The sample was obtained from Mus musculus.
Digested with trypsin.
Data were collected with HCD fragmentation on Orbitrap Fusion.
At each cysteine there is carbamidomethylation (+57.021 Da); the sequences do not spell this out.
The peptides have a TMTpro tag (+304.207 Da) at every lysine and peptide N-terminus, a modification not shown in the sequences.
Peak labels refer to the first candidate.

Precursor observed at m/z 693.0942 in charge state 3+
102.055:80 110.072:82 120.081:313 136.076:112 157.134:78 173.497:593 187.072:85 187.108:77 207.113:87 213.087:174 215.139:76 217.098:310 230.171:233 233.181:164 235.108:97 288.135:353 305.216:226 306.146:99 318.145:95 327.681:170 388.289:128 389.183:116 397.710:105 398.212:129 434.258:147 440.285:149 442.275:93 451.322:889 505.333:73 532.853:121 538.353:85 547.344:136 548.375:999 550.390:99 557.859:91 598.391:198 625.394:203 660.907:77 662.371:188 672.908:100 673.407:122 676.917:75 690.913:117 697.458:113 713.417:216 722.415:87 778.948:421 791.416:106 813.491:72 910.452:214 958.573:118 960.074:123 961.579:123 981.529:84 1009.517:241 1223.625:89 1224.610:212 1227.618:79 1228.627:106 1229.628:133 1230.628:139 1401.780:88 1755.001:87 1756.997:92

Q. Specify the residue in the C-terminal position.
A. Lysine, symbol K.

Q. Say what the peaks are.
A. 451.32 -> y1; 550.39 -> y2; 697.46 -> y3; 532.85 -> b4(2+); 625.39 -> b6(2+); 690.91 -> b7(2+); 662.37 -> y9-NH3(2+); 102.06 -> imm(E); 120.08 -> imm(F); 305.22 -> tag ion

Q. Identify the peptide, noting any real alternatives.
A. {"KVVEQGMFVK": 0.99}